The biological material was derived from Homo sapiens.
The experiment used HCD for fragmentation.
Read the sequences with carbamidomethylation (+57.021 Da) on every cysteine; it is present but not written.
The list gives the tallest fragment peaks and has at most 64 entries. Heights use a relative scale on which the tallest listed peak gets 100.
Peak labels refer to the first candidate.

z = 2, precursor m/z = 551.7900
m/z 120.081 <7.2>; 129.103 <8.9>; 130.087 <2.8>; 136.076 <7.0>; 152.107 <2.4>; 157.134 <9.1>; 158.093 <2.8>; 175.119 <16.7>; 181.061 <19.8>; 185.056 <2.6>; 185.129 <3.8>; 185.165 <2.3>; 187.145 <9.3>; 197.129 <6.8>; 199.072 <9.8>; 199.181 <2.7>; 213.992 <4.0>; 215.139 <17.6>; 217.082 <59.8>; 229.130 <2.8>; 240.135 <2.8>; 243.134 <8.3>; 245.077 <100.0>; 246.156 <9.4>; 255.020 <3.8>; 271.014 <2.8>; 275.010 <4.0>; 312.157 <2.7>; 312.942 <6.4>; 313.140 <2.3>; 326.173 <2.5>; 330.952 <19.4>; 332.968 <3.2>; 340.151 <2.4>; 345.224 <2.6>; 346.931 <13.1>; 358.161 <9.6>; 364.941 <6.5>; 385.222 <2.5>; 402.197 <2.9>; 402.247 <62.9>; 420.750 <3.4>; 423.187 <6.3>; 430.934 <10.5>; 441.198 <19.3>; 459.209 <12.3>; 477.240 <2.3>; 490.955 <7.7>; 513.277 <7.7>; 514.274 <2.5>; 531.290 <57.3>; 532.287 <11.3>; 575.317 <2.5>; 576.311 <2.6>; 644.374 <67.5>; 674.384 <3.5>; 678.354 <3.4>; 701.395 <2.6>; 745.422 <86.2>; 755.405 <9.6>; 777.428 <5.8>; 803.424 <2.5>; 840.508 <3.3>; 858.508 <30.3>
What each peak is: 158.093: y1-NH3 | 175.119: y1 | 187.145: int. LT-CO | 197.129: int. LT-H2O | 215.139: int. LT | 217.082: a2 | 229.130: y2-NH3 | 243.134: int. EL | 245.077: b2 | 246.156: y2 | 340.151: b3-H2O | 345.224: y3 | 358.161: b3 | 385.222: y4-NH3 | 402.247: y4 | 420.750: y8-H2O^2 | 441.198: b4-H2O | 459.209: b4 | 513.277: y5-H2O | 531.290: y5 | 644.374: y6 | 745.422: y7 | 858.508: y8
Likeliest peptide: DELTLEGVAR [99%]
Calculated mass: 1101.5666 Da; Mass error: -1.0 ppm; Explained intensity: 72%; Backbone bonds with an ion: 8 of 9; Taxon: Homo sapiens